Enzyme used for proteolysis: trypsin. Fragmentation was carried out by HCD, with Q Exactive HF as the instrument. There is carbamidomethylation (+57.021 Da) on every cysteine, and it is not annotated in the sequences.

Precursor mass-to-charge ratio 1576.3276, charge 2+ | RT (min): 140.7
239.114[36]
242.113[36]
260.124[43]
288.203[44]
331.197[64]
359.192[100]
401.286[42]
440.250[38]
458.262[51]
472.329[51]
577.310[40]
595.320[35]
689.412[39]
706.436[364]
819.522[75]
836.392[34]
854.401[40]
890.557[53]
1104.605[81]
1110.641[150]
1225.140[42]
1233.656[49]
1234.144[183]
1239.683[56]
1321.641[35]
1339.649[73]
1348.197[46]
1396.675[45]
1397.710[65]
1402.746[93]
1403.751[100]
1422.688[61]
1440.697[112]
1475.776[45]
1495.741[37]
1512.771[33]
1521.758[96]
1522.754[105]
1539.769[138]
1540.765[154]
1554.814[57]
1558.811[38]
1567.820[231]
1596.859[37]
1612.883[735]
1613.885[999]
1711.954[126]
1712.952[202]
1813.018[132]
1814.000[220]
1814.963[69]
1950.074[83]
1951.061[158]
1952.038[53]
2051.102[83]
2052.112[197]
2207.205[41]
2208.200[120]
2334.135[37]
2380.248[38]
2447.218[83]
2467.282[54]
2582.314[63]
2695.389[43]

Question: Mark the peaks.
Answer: int TH 239.114; b3-H2O 242.113; b3 260.124; y2 288.203; a4 331.197; b4 359.192; y3 401.286; b5-H2O 440.250; b5 458.262; y4 472.329; y6-NH3 689.412; y6 706.436; y7 819.522; y8 890.557; y10 1110.641; y23-NH3++ 1225.140; y11 1239.683; b14-H2O 1321.641; b14 1339.649; y12 1402.746; y12 isotope 1403.751; b15-H2O 1422.688; b15 1440.697; b16-H2O 1521.758; b16-H2O isotope 1522.754; b16 1539.769; b16 isotope 1540.765; precursor-NH3++ 1567.820; y14 1612.883; y14 isotope 1613.885; y15 1711.954; y15 isotope 1712.952; y17 1950.074; y17 isotope 1951.061; y18 2051.102; y18 isotope 2052.112; y20 2207.205

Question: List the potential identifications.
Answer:
1. TTGVVLDSGDGVTHTVPIYEGYALPHAILR: 99%

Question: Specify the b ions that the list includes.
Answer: b3, b4, b5, b14, b15 and b16.

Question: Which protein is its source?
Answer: Actin-1 (act-1, P0DM41, Caenorhabditis elegans), residues 149 to 178; it is shared, with other genes numbering 1.